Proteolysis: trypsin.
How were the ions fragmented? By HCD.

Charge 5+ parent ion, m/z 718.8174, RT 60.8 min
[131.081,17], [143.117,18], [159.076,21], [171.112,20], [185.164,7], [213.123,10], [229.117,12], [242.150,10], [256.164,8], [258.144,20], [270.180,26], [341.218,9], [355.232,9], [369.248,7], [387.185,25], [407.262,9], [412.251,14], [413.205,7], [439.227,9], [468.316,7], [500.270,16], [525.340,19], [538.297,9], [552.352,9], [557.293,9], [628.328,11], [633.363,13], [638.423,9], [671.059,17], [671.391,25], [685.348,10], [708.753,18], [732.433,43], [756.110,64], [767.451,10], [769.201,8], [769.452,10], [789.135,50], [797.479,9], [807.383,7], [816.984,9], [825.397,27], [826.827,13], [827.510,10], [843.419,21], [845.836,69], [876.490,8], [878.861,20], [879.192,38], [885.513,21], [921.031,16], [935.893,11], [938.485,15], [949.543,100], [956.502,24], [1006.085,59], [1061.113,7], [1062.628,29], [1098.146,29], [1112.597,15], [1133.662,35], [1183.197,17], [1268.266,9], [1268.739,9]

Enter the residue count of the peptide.
It contains 36 residues.

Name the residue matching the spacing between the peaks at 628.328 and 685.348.
The distance between the peaks is 57.020, which fits the residue mass of glycine (G), 57.021.

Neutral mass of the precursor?
3589.051 Da, obtained as 5 × (m/z − 1.00728).

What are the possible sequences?
SAVELGAGTGLVGIVAALLGAHVTITDRKVALEFLK, 0.99

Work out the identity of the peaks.
131.081,a2
143.117,int. AV-CO
159.076,b2
171.112,int. AV
229.117,int. VE
242.150,int. LGA
256.164,int. AAL
258.144,b3
270.180,int. GLV
341.218,int. GIVA
355.232,int. IVAA
369.248,int. VGIV
387.185,b4
407.262,y3
500.270,b5
552.352,y9 2+
557.293,b6
628.328,b7
633.363,y17 3+
671.059,y18 3+
671.391,y18 3+ M+1
685.348,b8
708.753,y19 3+
732.433,y20 3+
756.110,y21 3+
767.451,y13 2+
789.135,y22 3+
816.984,y14 2+
826.827,y23 3+
843.419,b10
845.836,y24 3+
878.861,y25 3+
879.192,y25 3+ M+1
885.513,y15 2+
921.031,y16 2+
938.485,b11-H2O
949.543,y17 2+
956.502,b11
1006.085,y18 2+
1062.628,y19 2+
1098.146,y20 2+
1112.597,b13
1133.662,y21 2+
1183.197,y22 2+

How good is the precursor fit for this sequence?
Error in ppm: -2.8 (calculated m/z 718.8194).